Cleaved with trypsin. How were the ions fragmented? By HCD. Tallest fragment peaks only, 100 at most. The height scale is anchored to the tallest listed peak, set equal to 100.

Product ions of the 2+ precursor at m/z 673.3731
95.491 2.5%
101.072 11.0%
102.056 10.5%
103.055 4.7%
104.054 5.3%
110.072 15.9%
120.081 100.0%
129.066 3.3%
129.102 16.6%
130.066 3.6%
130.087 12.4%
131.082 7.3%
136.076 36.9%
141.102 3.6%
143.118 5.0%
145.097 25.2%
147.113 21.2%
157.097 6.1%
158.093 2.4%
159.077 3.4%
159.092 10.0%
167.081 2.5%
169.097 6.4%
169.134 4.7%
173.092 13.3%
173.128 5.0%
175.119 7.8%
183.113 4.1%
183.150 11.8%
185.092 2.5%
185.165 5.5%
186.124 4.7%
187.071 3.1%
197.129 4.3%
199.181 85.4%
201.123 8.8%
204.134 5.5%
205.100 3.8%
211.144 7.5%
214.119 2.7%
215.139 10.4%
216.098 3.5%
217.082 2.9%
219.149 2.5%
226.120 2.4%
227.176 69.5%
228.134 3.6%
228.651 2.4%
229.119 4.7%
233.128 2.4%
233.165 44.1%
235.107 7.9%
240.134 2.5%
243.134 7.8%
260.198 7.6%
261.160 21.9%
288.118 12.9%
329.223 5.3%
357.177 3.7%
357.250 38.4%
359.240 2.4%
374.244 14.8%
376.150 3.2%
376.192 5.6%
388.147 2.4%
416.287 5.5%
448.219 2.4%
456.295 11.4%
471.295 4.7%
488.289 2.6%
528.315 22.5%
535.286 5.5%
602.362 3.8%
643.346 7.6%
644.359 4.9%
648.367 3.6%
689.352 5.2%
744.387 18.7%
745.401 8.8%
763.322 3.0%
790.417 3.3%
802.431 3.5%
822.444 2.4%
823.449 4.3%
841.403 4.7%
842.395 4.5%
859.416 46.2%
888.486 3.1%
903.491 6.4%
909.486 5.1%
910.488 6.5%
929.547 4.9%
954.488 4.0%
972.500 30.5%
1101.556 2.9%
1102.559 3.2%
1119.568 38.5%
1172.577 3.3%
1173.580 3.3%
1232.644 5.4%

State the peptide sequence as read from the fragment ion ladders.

Precursor m/z = 673.3731, charge = 2+, neutral mass = 1344.732 Da.

The y ladder begins at 19.018 (water plus a proton) and is read from the C-terminus:
y1 147.113: +128.095 = K
y2 260.198: +113.085 = L/I
y3 357.250: +97.052 = P
y4 471.295: +114.045 = N
y5 528.315: +57.020 = G
y6 643.346: +115.031 = D
y7 744.387: +101.041 = T
y8 859.416: +115.029 = D
y9 972.500: +113.084 = L/I
y10 1119.568: +147.068 = F
y11 1232.644: +113.076 = L/I
Difference between MH+ and the last y ion: 113.09 = L/I

b ions, from the N-terminus, starting at a proton (1.007):
b2 227.176: +226.169 = perhaps L/I + L/I
b3 374.244: +147.068 = F
b5 602.362: +228.118 = tentatively D + L/I, or E + V, order unknown

The spectrum matches ILFLDTDGNPLK, whose calculated mass is 1344.729 Da. Telling L from I takes more than these masses.

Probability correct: 99%
Labelled peaks:
m/z 120.08: immonium F
m/z 129.10: y1-H2O+
m/z 130.09: y1-NH3+
m/z 147.11: y1+
m/z 183.15: int. PL-CO
m/z 199.18: a2+
m/z 201.12: int. LD-CO
m/z 211.14: int. PL
m/z 217.08: int. DT
m/z 227.18: b2+
m/z 229.12: int. LD
m/z 233.17: int. LF-CO
m/z 260.20: y2+
m/z 261.16: int. LF
m/z 357.25: y3+
m/z 374.24: b3+
m/z 388.15: int. TDGN
m/z 471.30: y4+
m/z 528.32: y5+
m/z 602.36: b5+
m/z 643.35: y6+
m/z 744.39: y7+
m/z 841.40: y8-H2O+
m/z 842.40: y8-NH3+
m/z 859.42: y8+
m/z 954.49: y9-H2O+
m/z 972.50: y9+
m/z 1101.56: y10-H2O+
m/z 1102.56: y10-H2O+ isotope
m/z 1119.57: y10+
m/z 1232.64: y11+